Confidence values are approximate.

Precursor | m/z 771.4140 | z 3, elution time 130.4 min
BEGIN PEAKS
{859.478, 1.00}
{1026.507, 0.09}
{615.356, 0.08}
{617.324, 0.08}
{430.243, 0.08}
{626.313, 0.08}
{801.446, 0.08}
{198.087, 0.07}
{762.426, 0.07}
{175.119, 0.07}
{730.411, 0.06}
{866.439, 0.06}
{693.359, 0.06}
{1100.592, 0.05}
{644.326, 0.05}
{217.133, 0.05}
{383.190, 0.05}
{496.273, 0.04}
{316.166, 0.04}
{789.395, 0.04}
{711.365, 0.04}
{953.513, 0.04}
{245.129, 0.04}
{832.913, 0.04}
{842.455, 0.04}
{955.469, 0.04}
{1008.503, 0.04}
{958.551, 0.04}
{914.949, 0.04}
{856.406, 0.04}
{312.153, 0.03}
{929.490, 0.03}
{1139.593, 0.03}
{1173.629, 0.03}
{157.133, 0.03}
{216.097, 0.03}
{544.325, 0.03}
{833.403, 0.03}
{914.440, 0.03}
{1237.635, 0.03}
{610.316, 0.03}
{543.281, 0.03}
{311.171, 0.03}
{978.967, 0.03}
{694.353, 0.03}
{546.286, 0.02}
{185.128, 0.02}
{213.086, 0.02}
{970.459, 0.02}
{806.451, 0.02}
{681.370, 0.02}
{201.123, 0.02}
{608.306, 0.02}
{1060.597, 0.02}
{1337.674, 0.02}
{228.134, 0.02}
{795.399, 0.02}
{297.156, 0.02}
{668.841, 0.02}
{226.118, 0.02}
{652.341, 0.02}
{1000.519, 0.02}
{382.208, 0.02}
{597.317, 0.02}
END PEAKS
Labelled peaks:
ion	m/z
y1 +R	175.119
y5	544.325
y6 +A	615.356
y7 +F	762.426
y8 +P	859.478
y8++	430.243
y9 +V	958.551
y11 +NT	1173.629
b6	543.281
b7 +T	644.326
b9 +PD	856.406
b10 +V	955.469
b11 +A	1026.507
b12 +I	1139.593
y8-NH3	842.455
b4-H2O	297.156
b7-H2O	626.313
b11-H2O	1008.503
b14-NH3	1337.674
internal AI-CO	157.133
internal AI	185.128
internal NT-H2O	198.087
internal TV	201.123
internal PD	213.086
internal NT	216.097
internal PF-CO	217.133
internal IN	228.134
internal PF	245.129
internal PDV	312.153
internal PFA	316.166
internal PDVA	383.190
internal PDVAI	496.273
internal PDVAIN	610.316
Best candidate: VGGTDLTPDVAINTVPFAINAAR, 0.99
PTMs: none; Explained intensity: 69%; Bonds covered: 12 of 22; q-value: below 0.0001; Taxon: Bdellovibrio bacteriovorus; Measured neutral mass: 2311.220 Da

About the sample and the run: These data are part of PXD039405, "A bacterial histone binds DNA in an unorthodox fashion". Sample details: organism: Bdellovibrio bacteriovorus; material: cells; extract: whole cell extract; method: Q Exactive, HCD, 120 min gradient. The enzyme used for digestion was trypsin. Fragmented using HCD.